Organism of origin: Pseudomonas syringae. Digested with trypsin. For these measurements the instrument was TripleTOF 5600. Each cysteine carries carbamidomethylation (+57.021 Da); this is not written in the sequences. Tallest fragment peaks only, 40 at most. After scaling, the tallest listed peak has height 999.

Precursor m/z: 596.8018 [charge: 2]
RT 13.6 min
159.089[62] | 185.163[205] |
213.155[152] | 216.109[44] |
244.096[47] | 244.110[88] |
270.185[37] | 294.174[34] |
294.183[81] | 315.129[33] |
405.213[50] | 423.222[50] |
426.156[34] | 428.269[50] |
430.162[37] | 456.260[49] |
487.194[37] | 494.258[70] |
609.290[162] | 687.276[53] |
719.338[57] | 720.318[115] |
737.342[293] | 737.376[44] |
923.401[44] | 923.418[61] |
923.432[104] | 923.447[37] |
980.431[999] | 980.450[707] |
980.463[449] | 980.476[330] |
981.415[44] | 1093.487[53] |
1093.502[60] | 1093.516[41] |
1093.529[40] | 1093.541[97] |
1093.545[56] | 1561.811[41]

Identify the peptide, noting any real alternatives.
1) VLGWQDAEFK 0.99

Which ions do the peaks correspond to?
980.450: y_8, 737.342: y_6, 185.163: a_2, 609.290: y_5, 720.318: y_6-NH3, 923.432: y_7, 244.110: internal GW, 294.183: y_2, 494.258: y_4, 159.089: imm W, 719.338: y_6-H2O, 428.269: a_4, 423.222: y_3, 405.213: y_3-H2O, 456.260: b_4, 1093.529: y_9, 270.185: b_3, 487.194: internal GWQD, 315.129: internal QDA

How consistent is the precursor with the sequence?
The error is -2.8 ppm, given a calculated m/z of 596.8035.